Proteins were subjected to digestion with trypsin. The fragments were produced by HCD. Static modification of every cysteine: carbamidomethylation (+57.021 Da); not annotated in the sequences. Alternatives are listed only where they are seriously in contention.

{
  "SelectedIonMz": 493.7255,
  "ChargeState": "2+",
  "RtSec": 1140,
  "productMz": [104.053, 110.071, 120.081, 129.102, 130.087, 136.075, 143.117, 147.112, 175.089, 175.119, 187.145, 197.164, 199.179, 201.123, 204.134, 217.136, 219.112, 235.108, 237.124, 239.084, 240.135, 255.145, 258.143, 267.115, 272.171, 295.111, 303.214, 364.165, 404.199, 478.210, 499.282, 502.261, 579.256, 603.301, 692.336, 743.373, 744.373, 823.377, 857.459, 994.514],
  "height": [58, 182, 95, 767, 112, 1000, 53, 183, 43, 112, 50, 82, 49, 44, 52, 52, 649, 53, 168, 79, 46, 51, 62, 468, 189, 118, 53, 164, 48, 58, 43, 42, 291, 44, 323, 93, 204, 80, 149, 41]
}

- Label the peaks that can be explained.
  136.075: Y immonium; 129.102: y1-18; 267.115: a2; 692.336: y6; 579.256: y5; 147.112: y1; 364.165: y3; 295.111: b2; 130.087: y1-17; 823.377: y7; 478.210: y4; 104.053: M immonium; 204.134: y2

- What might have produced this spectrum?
    YMITNCGK 99%

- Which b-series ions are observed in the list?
  b2.

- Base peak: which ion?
  m/z 136.075 corresponds to Y immonium, i.e. the immonium ion of tyrosine.

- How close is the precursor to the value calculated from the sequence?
  m/z calculated: 493.7253. Resulting error: +0.3 ppm.

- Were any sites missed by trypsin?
  There are none.